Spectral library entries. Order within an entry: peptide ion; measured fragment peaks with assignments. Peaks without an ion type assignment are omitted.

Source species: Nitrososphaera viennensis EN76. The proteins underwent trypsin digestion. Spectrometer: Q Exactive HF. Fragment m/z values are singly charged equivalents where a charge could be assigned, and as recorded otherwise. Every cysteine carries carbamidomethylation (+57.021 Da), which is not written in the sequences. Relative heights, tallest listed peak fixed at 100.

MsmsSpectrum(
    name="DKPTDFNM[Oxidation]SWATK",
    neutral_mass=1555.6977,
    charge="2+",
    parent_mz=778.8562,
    mass=[129.10,130.09,147.11,159.09,171.11,199.11,226.12,227.10,230.15,244.13,248.16,296.12,314.13,319.20,461.20,505.28,540.23,557.26,575.24,592.31,675.35,689.35,721.34,722.28,739.34,789.39,853.38,936.46,1000.46,1051.48,1115.48,1152.53,1216.53,1249.58,1295.57,1313.58],
    int=[51,3,11,3,7,7,28,3,3,9,11,2,7,6,2,4,1,2,2,4,2,2,5,2,2,2,5,5,9,6,16,9,15,51,12,100],
    annotation=["y1-H2O","y1-NH3","y1","W immonium","int(PT-CO)","int(PT)","b2-H2O","b2-NH3","y2-H2O","b2","y2","int(PTD-H2O)","int(PTD)","y3","int(PTDF)","y4","b5-NH3","b5","int(PTDFN)","y5","y6-CH4SO","y12-CH4SO^2+","y12^2+","int(PTDFNM[Oxidation])","y6","y7-CH4SO","y7","y8-CH4SO","y8","y9-CH4SO","y9","y10-CH4SO","y10","y11-CH4SO","y11-H2O","y11"]
)
Estimated probability: 0.99

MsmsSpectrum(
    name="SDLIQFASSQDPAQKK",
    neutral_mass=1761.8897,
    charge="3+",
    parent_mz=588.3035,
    mass=[129.10,130.09,147.11,175.07,191.12,199.18,203.07,219.11,227.18,242.15,248.14,275.21,276.13,286.18,297.16,316.15,331.12,347.17,355.23,389.22,412.18,418.16,425.25,429.23,571.36,658.83,686.38,797.41,814.44,901.47,988.51,1059.54,1188.59,1206.61,1317.65,1334.67,1447.76,1560.84],
    int=[49,7,13,15,5,24,31,6,8,21,9,12,8,7,6,58,6,10,5,7,16,5,7,4,100,29,13,4,8,31,58,50,5,61,67,26,20,8],
    annotation=["y1-H2O","y1-NH3","y1","a2","int(FA-CO)","int(LI-CO)","b2","int(FA)","int(LI)","int(IQ)","int(QF-CO)","y2","int(QF)","y5^2+","int(PAQ)","b3","int(SQD)","int(QFA)","int(LIQ)","int(IQF)","int(QDPA)","int(SSQD)","int(PAQK)","b4","y5","y12-H2O^2+","y6","y7-NH3","y7","y8","y9","y10","y11-H2O","y11","y12-NH3","y12","y13","y14"]
)
Estimated probability: 0.99